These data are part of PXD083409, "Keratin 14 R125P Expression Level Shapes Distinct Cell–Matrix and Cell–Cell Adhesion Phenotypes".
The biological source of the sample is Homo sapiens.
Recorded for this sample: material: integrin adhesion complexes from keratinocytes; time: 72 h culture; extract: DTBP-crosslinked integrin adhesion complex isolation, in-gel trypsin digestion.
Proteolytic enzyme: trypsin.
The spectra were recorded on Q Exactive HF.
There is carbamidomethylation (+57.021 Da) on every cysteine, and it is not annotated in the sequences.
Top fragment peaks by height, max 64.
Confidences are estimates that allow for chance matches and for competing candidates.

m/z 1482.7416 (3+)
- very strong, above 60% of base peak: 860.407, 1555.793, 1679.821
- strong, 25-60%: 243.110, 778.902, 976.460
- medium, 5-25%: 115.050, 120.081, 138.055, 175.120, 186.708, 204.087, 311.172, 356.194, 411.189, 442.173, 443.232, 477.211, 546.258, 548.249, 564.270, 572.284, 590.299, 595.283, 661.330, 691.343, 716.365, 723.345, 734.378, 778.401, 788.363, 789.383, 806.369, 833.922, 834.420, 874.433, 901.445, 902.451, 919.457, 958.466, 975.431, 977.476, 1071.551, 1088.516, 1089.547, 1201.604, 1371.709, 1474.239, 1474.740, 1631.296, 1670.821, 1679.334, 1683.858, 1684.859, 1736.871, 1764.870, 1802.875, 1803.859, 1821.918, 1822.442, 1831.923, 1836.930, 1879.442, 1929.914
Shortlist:
* GGQLSFTDLGLPPTDHLQASFGFQTFQPSGILLDHQTW[Dioxidation]TR (good, 85%)
Modifications: dioxidation on W38
Calculated mass: 4445.1717 Da
Explained intensity: 75%
Cleavages seen: 20 of 39
Species: Homo sapiens
Neutral mass: 4445.203 Da
Order taken from the database: G10-L11, P12-D15, H16-F26, P28-S29, G30-I31, T37-T39
Matched peaks: 175.120 is y(1), 595.283 is y(4), 723.345 is y(5), 860.407 is y(6), 975.431 is y(7), 1088.516 is y(8), 1201.604 is y(9), 1371.709 is y(11), 1555.793 is y(13), 778.401 is y(13)++, 1683.858 is y(14), 1474.239 is y(25)++, 1679.334 is y(29)++, 115.050 is b(2), 243.110 is b(3), 356.194 is b(4), 443.232 is b(5), 590.299 is b(6), 691.343 is b(7), 806.369 is b(8), 919.457 is b(9), 1089.547 is b(11), 1679.821 is b(32)++, 477.211 is y(3)-NH3, 833.922 is y(14)-NH3++, 572.284 is b(6)-H2O, 788.363 is b(8)-H2O, 901.445 is b(9)-H2O, 958.466 is b(10)-H2O, 1071.551 is b(11)-H2O, 1670.821 is b(32)-H2O++, 411.189 is internal-PPTD, 548.249 is internal-PPTDH, 661.330 is internal-PPTDHL, 120.081 is imm F, 778.902 is y(13)++ iso1, 834.420 is y(14)-NH3++ iso1, 1474.740 is y(25)++ iso1, 1684.859 is y(14) iso1